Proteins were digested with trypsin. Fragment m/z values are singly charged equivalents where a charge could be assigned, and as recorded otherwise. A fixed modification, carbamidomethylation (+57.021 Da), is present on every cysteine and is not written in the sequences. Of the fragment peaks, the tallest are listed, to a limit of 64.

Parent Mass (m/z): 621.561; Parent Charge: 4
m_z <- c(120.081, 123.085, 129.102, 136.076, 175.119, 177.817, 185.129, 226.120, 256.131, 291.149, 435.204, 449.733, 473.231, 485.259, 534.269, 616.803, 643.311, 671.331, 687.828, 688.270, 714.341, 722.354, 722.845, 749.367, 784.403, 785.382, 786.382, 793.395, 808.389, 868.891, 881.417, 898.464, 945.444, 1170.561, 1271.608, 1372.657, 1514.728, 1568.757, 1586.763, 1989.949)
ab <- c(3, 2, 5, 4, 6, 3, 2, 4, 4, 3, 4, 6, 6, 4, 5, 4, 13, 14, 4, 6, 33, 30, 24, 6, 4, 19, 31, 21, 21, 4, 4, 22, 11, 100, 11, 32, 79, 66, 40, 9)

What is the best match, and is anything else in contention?
KQDEAAAALAAATTPQHHHVMER, near certain, 99%

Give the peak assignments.
* 175.119 = y1
* 185.129 = int. AL
* 226.120 = int. PQ
* 435.204 = y3
* 449.733 = b9^2+
* 473.231 = y7^2+
* 485.259 = b10^2+
* 534.269 = y4
* 643.311 = b6
* 671.331 = y5
* 714.341 = b7
* 722.354 = y12^2+
* 749.367 = y13-17^2+
* 785.382 = b8
* 793.395 = y14^2+
* 808.389 = y6
* 898.464 = b9
* 945.444 = y7
* 1170.561 = y9
* 1271.608 = y10
* 1372.657 = y11
* 1514.728 = y13
* 1568.757 = y14-17

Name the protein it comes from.
Moesin/ezrin/radixin homolog 1 (LOC113501302, A0A7E5WBV4, Trichoplusia ni), residues 466 to 488.

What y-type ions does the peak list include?
y1, y3, y4, y5, y6, y7, y9, y10, y11, y12, y13 and y14.

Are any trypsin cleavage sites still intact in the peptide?
1 (after K1).